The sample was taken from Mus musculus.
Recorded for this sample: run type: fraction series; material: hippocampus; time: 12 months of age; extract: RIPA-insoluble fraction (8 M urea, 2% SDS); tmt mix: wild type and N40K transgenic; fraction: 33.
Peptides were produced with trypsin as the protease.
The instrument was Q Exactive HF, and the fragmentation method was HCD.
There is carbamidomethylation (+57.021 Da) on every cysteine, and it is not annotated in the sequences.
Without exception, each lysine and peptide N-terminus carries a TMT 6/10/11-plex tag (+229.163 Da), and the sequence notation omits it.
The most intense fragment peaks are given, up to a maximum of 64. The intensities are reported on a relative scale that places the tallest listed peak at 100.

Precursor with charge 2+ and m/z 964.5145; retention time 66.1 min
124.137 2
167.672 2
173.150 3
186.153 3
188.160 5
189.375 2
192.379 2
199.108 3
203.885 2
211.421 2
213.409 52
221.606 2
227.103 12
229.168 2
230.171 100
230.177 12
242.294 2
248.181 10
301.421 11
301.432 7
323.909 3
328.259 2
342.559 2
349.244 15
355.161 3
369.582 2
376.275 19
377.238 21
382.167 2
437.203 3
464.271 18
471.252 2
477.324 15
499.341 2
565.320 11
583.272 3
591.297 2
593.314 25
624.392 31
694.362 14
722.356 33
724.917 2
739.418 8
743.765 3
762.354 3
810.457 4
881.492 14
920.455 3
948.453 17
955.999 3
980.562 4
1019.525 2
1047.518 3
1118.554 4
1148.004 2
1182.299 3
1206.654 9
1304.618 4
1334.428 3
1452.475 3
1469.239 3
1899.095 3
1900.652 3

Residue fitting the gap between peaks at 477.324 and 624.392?
For a gap of 147.068, the match is phenylalanine (F), with residue mass 147.068.

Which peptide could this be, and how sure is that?
- FSEEPEVAAN(deam)FTK: 99%

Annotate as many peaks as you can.
376.28 y1, 477.32 y2, 624.39 y3, 739.42 y4, 810.46 y5, 881.49 y6, 980.56 y7, 1206.65 y9, 377.24 b1, 464.27 b2, 593.31 b3, 722.36 b4, 948.45 b6, 1047.52 b7, 1118.55 b8, 1304.62 b10, 349.24 a1, 565.32 a3, 694.36 a4, 920.46 a6, 1019.53 a7, 956.00 precursor-NH3^2+, 199.11 internal EP-CO, 227.10 internal EP, 583.27 internal PEVAAN(deam), 230.17 whole tag

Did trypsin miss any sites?
None.

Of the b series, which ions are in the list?
b1, b2, b3, b4, b6, b7, b8 and b10.

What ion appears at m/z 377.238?
At m/z 377.238 the ion is b1, which denotes the first residue (F), charge 1+.